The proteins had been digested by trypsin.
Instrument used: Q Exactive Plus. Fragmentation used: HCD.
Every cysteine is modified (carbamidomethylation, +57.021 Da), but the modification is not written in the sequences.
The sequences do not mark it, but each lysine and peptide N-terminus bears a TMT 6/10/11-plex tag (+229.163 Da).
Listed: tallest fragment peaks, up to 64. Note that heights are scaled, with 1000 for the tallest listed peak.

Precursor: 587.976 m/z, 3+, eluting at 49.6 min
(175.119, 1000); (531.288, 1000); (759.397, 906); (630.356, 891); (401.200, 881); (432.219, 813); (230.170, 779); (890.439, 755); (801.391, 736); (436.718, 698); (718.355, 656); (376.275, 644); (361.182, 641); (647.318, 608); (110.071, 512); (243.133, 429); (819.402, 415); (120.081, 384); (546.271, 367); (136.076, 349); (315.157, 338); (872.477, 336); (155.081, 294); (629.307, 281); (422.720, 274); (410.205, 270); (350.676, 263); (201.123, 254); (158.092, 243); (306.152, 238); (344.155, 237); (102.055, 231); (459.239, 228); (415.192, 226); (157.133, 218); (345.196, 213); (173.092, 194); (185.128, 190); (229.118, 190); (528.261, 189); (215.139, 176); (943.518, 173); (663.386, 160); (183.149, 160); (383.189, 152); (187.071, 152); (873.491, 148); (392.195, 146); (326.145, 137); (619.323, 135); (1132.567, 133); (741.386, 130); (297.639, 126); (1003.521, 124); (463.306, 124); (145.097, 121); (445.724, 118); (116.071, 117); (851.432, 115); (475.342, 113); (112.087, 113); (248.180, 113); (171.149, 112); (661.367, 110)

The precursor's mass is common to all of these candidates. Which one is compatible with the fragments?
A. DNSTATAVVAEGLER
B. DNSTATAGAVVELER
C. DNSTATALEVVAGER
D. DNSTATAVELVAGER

C, namely DNSTATALEVVAGER.

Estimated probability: 99%
What each peak is:
102.055 immonium E
112.087 immonium R-NH3
145.097 int. TA-CO
155.081 int. TA-H2O
157.133 int. AL-CO
158.092 y_1-NH3
173.092 int. TA
175.119 y_1
185.128 int. AL
187.071 int. GE
201.123 int. EV-CO
215.139 int. LE-CO
229.118 int. EV
230.170 tag ion
243.133 int. LE
344.155 y_3-NH3
345.196 b_1
361.182 y_3
415.192 y_4-NH3
432.219 y_4
459.239 b_2
528.261 b_3-H2O
531.288 y_5
546.271 b_3
619.323 a_4
629.307 b_4-H2O
630.356 y_6
647.318 b_4
718.355 b_5
741.386 y_7-H2O
759.397 y_7
801.391 b_6-H2O
819.402 b_6
872.477 y_8
890.439 b_7
943.518 y_9
1003.521 b_8
1132.567 b_9